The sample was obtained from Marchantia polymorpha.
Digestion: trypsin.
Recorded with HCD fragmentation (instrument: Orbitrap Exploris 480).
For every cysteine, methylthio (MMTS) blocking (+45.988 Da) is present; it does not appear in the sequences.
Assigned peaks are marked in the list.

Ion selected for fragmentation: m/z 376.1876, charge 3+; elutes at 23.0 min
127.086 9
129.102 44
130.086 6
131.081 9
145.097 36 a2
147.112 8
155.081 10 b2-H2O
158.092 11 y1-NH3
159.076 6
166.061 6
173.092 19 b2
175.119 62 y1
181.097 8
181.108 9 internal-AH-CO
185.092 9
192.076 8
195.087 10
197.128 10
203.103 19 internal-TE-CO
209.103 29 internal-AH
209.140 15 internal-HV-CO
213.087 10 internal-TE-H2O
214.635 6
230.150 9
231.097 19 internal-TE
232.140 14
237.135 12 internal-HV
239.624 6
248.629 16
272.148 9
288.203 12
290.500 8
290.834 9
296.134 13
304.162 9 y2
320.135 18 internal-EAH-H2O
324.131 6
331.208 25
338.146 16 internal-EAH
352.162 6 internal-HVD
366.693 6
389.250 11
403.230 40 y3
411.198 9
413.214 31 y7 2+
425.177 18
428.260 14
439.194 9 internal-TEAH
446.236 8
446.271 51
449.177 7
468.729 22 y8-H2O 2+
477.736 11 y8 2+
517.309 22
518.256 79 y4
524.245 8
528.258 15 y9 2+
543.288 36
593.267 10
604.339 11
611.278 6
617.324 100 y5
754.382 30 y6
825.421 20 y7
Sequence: ATEAHVDVER
Estimated probability: 99%
Calculated mass: 1125.5415 Da
Error: -0.4 ppm
Share of listed intensity explained: 58%
Backbone bonds with an ion: 9 of 9
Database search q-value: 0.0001
Source protein: Uncharacterized protein (AXG93_731s1190, A0A176VRU2)
Organism: Marchantia polymorpha
Measured neutral mass: 1125.541 Da
Residues the ladder does not order: none
Probable co-eluting peptide: TGHEVSAGTIR (3+, m/z 376.53): 159.076 -> b2 | 288.203 -> y2 | 296.134 -> b3 | 389.250 -> y3 | 425.177 -> b4 | 446.271 -> y4 | 517.309 -> y5 | 524.245 -> b5 | 604.339 -> y6 | 611.278 -> b6